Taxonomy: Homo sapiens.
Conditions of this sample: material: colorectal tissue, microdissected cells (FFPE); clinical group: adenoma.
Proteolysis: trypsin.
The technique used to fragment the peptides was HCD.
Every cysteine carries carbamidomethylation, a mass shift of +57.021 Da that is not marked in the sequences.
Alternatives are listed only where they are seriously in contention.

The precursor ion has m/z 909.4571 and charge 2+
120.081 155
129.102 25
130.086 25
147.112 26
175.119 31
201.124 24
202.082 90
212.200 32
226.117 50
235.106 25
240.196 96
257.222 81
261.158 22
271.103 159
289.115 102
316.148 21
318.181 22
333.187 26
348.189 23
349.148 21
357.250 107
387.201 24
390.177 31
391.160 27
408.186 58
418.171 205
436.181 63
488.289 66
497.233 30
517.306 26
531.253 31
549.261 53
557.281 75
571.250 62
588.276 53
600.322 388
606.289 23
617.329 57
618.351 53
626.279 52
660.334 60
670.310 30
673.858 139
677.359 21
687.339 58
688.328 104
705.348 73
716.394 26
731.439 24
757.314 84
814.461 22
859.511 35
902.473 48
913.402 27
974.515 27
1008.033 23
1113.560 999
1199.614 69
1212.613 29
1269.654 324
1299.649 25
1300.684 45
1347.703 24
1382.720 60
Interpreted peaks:
| m/z | ion |
|---|---|
| 1113.560 | y10 |
| 1269.654 | y12 |
| 418.171 | b4-H2O |
| 271.103 | b3-H2O |
| 120.081 | Imm-F |
| 357.250 | y3 |
| 688.328 | b7-NH3 |
| 289.115 | b3 |
| 202.082 | b2 |
| 557.281 | y10++ |
| 705.348 | b7 |
| 488.289 | y4 |
| 436.181 | b4 |
| 1382.720 | y13 |
| 687.339 | b7-H2O |
| 408.186 | a4 |
| 617.329 | y5 |
| 549.261 | b5 |
| 588.276 | b6-H2O |
| 626.279 | PNGEVE internal |
| 902.473 | y8 |
| 531.253 | b5-H2O |
| 497.233 | PNGEV internal |
| 1212.613 | y11 |
| 147.112 | y1 |
| 716.394 | y6 |
| 130.086 | y1-NH3 |
| 129.102 | y1-H2O |
| 235.106 | SF internal |
| 606.289 | b6 |
| 348.189 | SFI internal |
| 261.158 | FI internal |
| 318.181 | FIG internal |
| 349.148 | NSF internal |
| 677.359 | a7 |
ID: SNSFIGVPNGEVEMPLK (firm, 99%)
Elemental formula: C80H128N20O26S; Theoretical neutral mass: 1816.9029 Da; Mass error: -1.8 ppm; Explained intensity: 67%; Bonds covered: 12 of 16; Organism: Homo sapiens; Measured neutral mass: 1816.900 Da; Order not shown by the fragments: S1-N2, P8-N9, G10-E11, P15-L16